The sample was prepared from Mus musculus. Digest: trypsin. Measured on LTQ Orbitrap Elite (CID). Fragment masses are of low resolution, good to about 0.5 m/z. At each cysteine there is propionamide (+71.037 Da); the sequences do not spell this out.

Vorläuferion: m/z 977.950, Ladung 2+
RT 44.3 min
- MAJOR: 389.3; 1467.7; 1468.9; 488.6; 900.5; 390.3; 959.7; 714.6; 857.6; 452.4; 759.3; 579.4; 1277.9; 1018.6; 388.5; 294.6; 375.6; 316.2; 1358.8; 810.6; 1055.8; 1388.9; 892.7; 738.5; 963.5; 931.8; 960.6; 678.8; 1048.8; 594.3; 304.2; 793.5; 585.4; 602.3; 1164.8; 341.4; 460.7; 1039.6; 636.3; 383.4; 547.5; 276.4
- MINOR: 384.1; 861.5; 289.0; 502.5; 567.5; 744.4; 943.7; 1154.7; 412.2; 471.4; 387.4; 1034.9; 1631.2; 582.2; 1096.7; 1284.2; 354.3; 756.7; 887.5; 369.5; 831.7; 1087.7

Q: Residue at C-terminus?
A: It is arginine (R).

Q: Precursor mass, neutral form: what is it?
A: 1953.885 Da, calculated as (m/z − 1.00728) × 2.

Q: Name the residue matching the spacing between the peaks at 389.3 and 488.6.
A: The observed gap, 99.3, agrees with the residue mass of valine (V), 99.1.

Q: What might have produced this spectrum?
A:
1. IFQVPSEVM[Oxidation]DDVM[Oxidation]QER | secure, 99%

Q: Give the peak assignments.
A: 389.3 = b3, 1467.7 = y12, 1468.9 = y12 isotope, 488.6 = b4, 900.5 = b8, 579.4 = y4, 1358.8 = b12-H2O, 304.2 = y2, 793.5 = y6, 585.4 = b5, 567.5 = b5-H2O, 1154.7 = y9, 471.4 = b4-NH3

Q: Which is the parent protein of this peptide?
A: Spermatogenesis-associated protein 19, mitochondrial (Spata19, Q9DAQ9), residues 111 to 126.

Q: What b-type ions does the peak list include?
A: b3, b4, b5 and b8.

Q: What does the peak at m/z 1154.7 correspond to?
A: Peak at m/z 1154.7, assigned y9: the last 9 residues (VMDDVMQER), charge 1+.